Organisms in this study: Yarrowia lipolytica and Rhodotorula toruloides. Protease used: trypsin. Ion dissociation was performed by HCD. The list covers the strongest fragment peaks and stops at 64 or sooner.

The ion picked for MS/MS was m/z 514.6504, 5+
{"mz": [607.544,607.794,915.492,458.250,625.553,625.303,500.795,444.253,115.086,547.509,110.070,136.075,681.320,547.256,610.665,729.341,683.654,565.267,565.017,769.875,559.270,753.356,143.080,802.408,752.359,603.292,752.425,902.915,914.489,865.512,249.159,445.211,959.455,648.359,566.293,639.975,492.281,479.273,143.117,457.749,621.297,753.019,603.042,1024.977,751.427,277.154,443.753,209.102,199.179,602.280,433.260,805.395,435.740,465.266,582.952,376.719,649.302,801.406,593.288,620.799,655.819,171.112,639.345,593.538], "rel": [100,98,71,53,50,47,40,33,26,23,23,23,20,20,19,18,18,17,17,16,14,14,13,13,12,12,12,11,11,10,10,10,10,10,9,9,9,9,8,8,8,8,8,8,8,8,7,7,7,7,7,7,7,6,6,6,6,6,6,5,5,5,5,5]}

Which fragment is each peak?
y4 = 566.293, y5 +D = 681.320, y6 +A = 752.359, y7^2+ +H = 445.211, y9^2+ +ID = 559.270, y15^2+ = 902.915, y15^3+ = 602.280, y16^2+ +I = 959.455, y16^3+ = 639.975, y17^2+ +M = 1024.977, y17^3+ = 683.654, y18^3+ +H = 729.341, y19^3+ +A = 753.019, b2 +AA = 143.080, a2 = 115.086, imm(H) = 110.070, imm(Y) = 136.075, y19^3+ iso1 = 753.356

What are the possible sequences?
1. AAGLAHMISTMRPDIDHADEYVR - 0.99

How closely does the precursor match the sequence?
Since the calculated m/z is 514.6515, the error works out to -2.2 ppm.

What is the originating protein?
RHTO0S08e01354g1_1 (RHTO0S_08e01354g, A0A061B921, Rhodotorula toruloides), residues 514 to 536; the same sequence is also encoded elsewhere (other genes: 3).

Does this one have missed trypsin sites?
Missed sites: 0.